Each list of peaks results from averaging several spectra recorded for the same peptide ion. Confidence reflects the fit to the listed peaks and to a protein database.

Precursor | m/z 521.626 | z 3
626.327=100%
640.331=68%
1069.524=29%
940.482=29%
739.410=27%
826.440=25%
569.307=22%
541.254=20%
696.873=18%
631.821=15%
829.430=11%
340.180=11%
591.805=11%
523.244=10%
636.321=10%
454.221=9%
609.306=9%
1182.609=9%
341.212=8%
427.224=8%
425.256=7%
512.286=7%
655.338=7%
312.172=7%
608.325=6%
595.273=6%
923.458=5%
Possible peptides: {"AVLPLENSLGGSIHR": "99%"}
Molecular formula: C68H115N21O21
Cleavages seen: 12 of 14
Residues the ladder does not order: A1-V2, H14-R15
Assigned peaks:
y2	312.172
internal PLE	340.180
y3	425.256
y12(3+)	427.224
internal PLEN	454.221
y4	512.286
internal PLENS	541.254
y5	569.307
y11(2+)	591.805
y6-17	609.306
y6	626.327
y12-17(2+)	631.821
y12(2+)	640.331
y13(2+)	696.873
y7	739.410
y8	826.440
y9-17	923.458
y9	940.482
y10	1069.524
y11	1182.609

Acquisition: The sample originates from Zea mays. Spectra were acquired by CID fragmentation.